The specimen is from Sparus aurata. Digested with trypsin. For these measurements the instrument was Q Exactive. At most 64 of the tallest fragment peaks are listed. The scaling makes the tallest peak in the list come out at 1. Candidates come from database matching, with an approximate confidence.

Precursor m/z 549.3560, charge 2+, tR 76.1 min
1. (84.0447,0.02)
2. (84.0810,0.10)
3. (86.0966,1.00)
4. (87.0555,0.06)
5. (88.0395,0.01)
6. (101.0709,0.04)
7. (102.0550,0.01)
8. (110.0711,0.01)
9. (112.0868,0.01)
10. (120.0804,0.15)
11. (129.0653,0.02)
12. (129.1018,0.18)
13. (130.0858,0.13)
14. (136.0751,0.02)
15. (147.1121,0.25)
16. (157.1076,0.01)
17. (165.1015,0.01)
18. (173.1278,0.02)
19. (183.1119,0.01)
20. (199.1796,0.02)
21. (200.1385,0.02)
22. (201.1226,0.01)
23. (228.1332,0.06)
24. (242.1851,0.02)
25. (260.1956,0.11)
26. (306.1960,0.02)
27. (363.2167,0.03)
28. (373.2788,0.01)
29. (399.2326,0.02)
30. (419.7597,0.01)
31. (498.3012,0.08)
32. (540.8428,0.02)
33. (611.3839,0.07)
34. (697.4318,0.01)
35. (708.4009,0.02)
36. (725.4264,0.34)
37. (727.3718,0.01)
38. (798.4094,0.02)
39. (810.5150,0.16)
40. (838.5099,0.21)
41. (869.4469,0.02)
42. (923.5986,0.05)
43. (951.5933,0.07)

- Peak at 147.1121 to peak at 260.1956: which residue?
  Between the peaks lies a gap of 113.0835, matching leucine or isoleucine (L/I), for which the residue mass is 113.0841.

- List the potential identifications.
  1. RIEVINIIK (confidence 99%)

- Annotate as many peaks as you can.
  84.0447: E-H2O immonium, 84.0810: K-NH3 immonium, 86.0966: L/I immonium, 87.0555: N immonium, 102.0550: E immonium, 112.0868: R-NH3 immonium, 129.1018: y1-H2O, 130.0858: y1-NH3, 147.1121: y1, 200.1385: IN-CO internal, 228.1332: IN internal, 242.1851: y2-H2O, 260.1956: y2, 306.1960: b5(2+), 363.2167: b6(2+), 373.2788: y3, 399.2326: b3, 419.7597: b7(2+), 498.3012: b4, 540.8428: precursor-NH3(2+), 611.3839: b5, 697.4318: a6, 708.4009: b6-NH3, 725.4264: b6, 810.5150: a7, 838.5099: b7, 923.5986: a8, 951.5933: b8

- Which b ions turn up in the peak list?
  b3, b4, b5, b6, b7 and b8.

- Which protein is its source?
  Uncharacterized LOC115575854 (LOC115575854, A0A671XHW8), residues 171 to 179.